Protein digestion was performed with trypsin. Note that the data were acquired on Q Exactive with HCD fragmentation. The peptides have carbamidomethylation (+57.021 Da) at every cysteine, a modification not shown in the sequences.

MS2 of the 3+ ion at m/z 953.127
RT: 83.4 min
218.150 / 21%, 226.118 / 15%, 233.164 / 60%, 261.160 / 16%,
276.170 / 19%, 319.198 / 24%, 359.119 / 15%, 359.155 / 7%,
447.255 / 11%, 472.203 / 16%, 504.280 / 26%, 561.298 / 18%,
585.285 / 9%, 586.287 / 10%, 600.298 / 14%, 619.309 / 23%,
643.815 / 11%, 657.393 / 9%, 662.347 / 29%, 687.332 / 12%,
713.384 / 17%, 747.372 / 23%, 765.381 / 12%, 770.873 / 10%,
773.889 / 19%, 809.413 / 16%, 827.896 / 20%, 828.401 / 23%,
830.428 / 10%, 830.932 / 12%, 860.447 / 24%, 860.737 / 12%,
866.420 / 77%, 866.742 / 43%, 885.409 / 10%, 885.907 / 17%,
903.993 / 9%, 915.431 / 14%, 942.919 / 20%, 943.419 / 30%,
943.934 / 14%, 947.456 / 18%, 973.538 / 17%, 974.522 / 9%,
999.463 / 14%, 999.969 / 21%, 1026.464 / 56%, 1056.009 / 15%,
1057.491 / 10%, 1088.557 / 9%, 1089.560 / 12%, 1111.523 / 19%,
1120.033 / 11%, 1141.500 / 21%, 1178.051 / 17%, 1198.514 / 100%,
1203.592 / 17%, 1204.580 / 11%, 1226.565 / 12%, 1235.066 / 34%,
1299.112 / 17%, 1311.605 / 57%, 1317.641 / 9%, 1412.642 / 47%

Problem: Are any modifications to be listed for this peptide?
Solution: None.

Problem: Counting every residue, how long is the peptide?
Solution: 25 residues.

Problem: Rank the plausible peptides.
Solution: LFKDDQLLDDNKTLGDCGFTNQTAK
How sure: 99%

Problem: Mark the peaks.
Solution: 218.15 [y2], 233.16 [a2], 261.16 [b2], 276.17 [int. FK], 319.20 [y3], 359.12 [int. DDQ], 359.16 [int. KDD], 447.26 [y4], 472.20 [int. DDQL], 504.28 [b4], 561.30 [y5], 619.31 [b5], 662.35 [y6], 747.37 [b6], 765.38 [b13-NH3++], 770.87 [y14++], 773.89 [b13++], 809.41 [y7], 827.90 [y15++], 828.40 [y15++ isotope], 830.43 [b14++], 830.93 [b14++ isotope], 860.45 [b7], 885.41 [y16++], 885.91 [y16++ isotope], 915.43 [y24+++], 942.92 [y17++], 943.42 [y17++ isotope], 947.46 [p-NH3+++], 973.54 [b8], 999.46 [y18++], 999.97 [y18++ isotope], 1026.46 [y9], 1056.01 [y19++], 1088.56 [b9], 1089.56 [b9 isotope], 1111.52 [y20-NH3++], 1120.03 [y20++], 1141.50 [y10], 1198.51 [y11], 1203.59 [b10], 1226.57 [y22-NH3++], 1235.07 [y22++], 1299.11 [y23++], 1311.61 [y12], 1317.64 [b11], 1412.64 [y13]